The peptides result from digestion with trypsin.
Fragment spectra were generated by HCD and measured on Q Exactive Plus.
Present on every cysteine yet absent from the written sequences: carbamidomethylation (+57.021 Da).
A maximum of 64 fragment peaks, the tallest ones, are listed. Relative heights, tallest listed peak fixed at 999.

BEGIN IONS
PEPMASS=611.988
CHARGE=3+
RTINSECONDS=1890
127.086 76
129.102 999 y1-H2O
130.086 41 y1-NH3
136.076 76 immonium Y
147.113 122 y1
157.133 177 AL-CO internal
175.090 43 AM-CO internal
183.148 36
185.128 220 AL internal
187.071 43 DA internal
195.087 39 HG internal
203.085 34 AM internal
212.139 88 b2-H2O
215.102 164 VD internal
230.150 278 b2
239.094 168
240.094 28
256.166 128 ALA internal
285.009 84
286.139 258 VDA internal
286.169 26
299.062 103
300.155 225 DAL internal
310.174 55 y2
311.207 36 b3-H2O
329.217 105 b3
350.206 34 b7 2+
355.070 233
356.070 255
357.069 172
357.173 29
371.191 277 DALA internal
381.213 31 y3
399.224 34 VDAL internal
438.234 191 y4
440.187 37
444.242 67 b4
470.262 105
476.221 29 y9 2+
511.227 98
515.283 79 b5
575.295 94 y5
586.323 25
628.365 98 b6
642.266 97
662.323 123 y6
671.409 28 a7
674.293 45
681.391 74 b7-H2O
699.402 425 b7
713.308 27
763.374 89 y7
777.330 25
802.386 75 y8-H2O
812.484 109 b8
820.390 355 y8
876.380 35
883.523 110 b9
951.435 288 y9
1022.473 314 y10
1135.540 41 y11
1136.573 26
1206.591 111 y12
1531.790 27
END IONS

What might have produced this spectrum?
TKVDALAIAMGTSHGAYK
Confidence: 99%
Could also be: n/a